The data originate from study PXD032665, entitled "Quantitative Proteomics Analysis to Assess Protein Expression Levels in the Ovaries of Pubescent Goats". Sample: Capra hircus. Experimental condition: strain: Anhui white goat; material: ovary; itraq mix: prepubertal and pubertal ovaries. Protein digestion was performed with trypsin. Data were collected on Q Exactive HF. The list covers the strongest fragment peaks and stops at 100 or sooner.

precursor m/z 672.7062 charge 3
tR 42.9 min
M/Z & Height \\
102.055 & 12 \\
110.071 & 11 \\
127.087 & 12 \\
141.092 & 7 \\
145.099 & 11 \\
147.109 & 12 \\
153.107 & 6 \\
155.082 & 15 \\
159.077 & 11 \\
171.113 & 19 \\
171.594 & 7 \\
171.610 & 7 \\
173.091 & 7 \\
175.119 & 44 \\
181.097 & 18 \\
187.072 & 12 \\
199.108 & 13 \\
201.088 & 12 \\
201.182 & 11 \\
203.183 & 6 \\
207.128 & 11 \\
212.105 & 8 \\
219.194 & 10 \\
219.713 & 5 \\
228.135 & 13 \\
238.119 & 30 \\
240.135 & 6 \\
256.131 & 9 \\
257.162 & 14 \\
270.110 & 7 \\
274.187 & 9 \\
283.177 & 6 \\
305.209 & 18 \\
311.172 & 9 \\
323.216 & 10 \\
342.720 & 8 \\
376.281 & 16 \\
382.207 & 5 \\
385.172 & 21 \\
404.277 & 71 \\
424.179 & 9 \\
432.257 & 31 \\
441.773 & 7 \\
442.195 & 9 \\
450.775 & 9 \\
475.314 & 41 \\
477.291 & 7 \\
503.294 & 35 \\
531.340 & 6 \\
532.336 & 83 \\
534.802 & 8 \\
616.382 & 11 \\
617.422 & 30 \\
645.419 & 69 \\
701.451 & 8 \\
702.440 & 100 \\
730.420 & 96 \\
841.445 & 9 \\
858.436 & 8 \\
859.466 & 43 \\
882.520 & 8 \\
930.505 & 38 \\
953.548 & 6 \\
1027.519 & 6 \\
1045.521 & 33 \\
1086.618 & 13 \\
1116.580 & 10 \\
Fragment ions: 702.440: b5; 730.420: y8; 532.336: b3; 404.277: b1; 645.419: b4; 175.119: y1; 859.466: y9; 475.314: b2; 930.505: y10; 503.294: y5; 1045.521: y11; 432.257: y4; 238.119: int. GPT-H2O; 385.172: int. PTAD; 171.113: int. GL; 181.097: int. PT-H2O; 376.281: a1; 155.082: int. GP; 257.162: y2-NH3; 1086.618: b9; 199.108: int. PT; 228.135: int. GLG; 187.072: int. AD; 102.055: Imm-E; 127.087: int. GP-CO; 201.088: int. AE; 616.382: y6; 159.077: int. GT; 1116.580: y12; 256.131: int. GPT; 841.445: y9-H2O; 274.187: y2; 882.520: b7-H2O; 173.091: int. TA; 1027.519: y11-H2O
Best hit: (itraq8)-VAGLGPTADAEGGLAGTVR (99%)
Formula: C79[13C]7H146N25[15N]O29 | Calculated monoisotopic mass: 2015.0954 Da | Error: +0.7 ppm | Share of listed intensity explained: 77% | Cleavages seen: 15 of 18 | Stretches of unproven order: P6-T7, G16-T17